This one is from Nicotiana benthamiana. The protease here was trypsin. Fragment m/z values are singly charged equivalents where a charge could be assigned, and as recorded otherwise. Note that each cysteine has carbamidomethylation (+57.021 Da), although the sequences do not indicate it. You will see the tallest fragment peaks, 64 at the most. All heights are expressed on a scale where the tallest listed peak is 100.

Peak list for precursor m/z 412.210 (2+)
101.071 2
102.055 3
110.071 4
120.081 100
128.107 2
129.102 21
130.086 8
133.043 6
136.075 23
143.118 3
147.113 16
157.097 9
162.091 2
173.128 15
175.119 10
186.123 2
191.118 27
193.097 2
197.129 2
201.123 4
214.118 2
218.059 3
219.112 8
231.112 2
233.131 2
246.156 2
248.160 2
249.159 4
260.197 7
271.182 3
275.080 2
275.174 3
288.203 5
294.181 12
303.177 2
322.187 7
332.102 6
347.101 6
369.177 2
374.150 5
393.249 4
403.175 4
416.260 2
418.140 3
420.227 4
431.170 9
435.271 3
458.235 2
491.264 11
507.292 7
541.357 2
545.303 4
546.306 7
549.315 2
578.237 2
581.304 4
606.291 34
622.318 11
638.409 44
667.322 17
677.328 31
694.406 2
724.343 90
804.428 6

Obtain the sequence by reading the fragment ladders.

A precursor at m/z 412.210 with charge 2+ means a neutral mass of 822.405 Da.

y-ion series, C-terminus onward, starting at 19.018 (water plus a proton):
y1 147.113: +128.095 = K
y2 294.181: +147.068 = F
y3 393.249: +99.068 = V
y4 507.292: +114.043 = N
y5 667.322: +160.030 = C(+57.02)
y6 724.343: +57.021 = G
From the final y ion to the whole peptide (MH+): 99.07 = V

Reading from the N-terminal end, the b series starts at a proton (1.007):
b(n) 157.097: +156.090 = a mass that would fit R, or G + V
b(n) 431.170: +274.073 = a mass that would fit C(+57.02) + N
Last b -> MH+ - H2O (whole peptide): 374.23 = an unassigned stretch

Peptide matched to the spectrum: VGCNVFK, computed mass 822.406 Da.

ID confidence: secure, 99%
Ion assignments: 120.081 -> imm(F); 724.343 -> y_6; 129.102 -> a_2; 667.322 -> y_5; 147.113 -> y_1; 294.181 -> y_2; 431.170 -> b_4; 157.097 -> b_2; 130.086 -> y_1-NH3; 507.292 -> y_4; 133.043 -> imm(C(cam)); 332.102 -> internal GCN; 374.150 -> internal CNV; 403.175 -> a_4; 393.249 -> y_3; 218.059 -> internal GC; 214.118 -> internal NV; 275.080 -> internal CN; 186.123 -> internal NV-CO